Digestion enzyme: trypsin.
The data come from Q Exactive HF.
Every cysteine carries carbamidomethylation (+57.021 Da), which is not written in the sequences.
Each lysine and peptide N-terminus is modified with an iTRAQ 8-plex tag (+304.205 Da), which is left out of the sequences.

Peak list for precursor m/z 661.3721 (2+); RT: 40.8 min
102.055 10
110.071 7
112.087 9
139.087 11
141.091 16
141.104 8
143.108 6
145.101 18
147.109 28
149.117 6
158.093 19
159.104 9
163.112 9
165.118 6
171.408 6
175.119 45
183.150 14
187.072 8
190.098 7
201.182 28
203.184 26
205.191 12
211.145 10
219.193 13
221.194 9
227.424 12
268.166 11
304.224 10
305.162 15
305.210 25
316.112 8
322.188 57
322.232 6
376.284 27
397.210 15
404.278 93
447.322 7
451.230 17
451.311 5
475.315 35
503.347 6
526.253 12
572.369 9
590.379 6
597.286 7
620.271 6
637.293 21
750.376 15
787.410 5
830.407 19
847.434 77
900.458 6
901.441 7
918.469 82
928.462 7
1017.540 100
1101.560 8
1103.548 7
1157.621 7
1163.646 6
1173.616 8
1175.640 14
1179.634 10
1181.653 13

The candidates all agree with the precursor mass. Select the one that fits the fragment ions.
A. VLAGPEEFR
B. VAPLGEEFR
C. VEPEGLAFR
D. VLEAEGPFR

B
b and y ions matched in the spectrum: 5 for A, 10 for B, 4 for C and 4 for D.

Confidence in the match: confident
Fragment ions: b1+ (404.278), y8+ (918.469), y7+ (847.434), y2+ (322.188), y1+ (175.119), b2+ (475.315), a1+ (376.284), intact tag (305.210), y5+ (637.293), y1-NH3+ (158.093), y7-NH3+ (830.407), y3+ (451.230), y2-NH3+ (305.162), int(PLGE) (397.210), y6+ (750.376), int(PL-CO) (183.150), int(PLGEE) (526.253), int(PLG) (268.166), immonium E (102.055), int(PL) (211.145), b3+ (572.369), immonium R-NH3 (112.087), int(GEE) (316.112), int(GE) (187.072), y8-NH3+ (901.441), a2+ (447.322), y8-H2O+ (900.458), y5-NH3+ (620.271)